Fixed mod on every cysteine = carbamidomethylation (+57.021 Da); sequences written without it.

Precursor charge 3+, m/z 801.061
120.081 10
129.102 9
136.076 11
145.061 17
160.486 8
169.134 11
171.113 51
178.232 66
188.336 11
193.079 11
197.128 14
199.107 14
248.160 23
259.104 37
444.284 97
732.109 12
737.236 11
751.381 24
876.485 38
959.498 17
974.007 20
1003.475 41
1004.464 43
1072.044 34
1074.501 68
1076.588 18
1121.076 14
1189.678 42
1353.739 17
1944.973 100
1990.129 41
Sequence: SGNPTPDENHYLTVTW[+31.9898]LPVTK
How sure: 40%
Could also be: n/a
Observed mass: 2400.161 Da
Peak annotations:
y16: 1944.973
y4: 444.284
int PT-CO: 171.113
y10: 1189.678
y7: 876.485
b3: 259.104
y18++: 1072.044
y2: 248.160
y9: 1076.588
b2: 145.061
int PV: 197.128
int PT: 199.107
int PV-CO: 169.134
imm. Y: 136.076
y1-H2O: 129.102

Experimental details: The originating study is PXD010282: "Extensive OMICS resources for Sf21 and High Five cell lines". Species in the dataset: Spodoptera frugiperda and Trichoplusia ni. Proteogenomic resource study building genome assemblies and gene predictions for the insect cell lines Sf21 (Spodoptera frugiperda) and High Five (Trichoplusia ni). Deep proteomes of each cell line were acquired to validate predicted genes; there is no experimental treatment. The protease here was trypsin. Fragment m/z values are singly charged equivalents where a charge could be assigned, and as recorded otherwise.